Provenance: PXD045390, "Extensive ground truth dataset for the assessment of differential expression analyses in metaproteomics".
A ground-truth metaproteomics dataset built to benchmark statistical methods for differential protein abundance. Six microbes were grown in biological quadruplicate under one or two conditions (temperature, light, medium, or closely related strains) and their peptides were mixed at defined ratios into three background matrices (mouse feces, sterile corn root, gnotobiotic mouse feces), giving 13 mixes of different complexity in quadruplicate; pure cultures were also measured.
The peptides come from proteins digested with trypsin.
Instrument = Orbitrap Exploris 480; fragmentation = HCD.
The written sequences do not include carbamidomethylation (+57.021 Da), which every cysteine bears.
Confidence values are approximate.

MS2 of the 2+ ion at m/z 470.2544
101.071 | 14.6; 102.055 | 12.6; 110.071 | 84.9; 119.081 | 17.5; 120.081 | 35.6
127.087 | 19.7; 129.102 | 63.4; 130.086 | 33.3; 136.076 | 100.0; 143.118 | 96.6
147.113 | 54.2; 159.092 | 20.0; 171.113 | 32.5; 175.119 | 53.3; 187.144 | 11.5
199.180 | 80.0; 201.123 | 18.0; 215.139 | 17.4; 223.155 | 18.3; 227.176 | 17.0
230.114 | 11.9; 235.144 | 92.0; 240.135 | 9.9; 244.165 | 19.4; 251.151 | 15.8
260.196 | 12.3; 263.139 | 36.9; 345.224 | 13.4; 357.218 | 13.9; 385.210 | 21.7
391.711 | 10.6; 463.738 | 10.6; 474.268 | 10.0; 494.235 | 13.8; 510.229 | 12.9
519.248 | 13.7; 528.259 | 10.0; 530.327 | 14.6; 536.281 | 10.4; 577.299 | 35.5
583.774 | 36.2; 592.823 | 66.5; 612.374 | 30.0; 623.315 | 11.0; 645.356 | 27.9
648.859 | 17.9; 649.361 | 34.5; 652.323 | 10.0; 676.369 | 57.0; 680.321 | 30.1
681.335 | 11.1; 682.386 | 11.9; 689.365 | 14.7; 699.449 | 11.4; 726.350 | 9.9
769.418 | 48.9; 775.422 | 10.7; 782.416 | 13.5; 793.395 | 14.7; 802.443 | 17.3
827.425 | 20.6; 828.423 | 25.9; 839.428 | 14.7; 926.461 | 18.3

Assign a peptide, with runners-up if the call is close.
HLDQWLK (very strong, 99%)

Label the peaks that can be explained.
110.071 -> imm H | 129.102 -> y1-18 | 147.113 -> y1 | 130.086 -> y1-17 | 680.321 -> b5 | 159.092 -> imm W | 223.155 -> a2 | 802.443 -> y6 | 251.151 -> b2 | 689.365 -> y5 | 793.395 -> b6 | 101.071 -> imm Q | 494.235 -> b4 | 260.196 -> y2 | 652.323 -> a5

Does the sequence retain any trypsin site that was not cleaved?
Zero.

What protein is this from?
Carbamoyl phosphate synthase small chain (carA, Q1MDS8, Rhizobium johnstonii), residues 126 to 132; it is shared, with other genes numbering 1.

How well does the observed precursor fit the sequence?
Referenced to the computed m/z of 470.2560, the error is -3.4 ppm.

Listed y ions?
y1, y2, y5 and y6.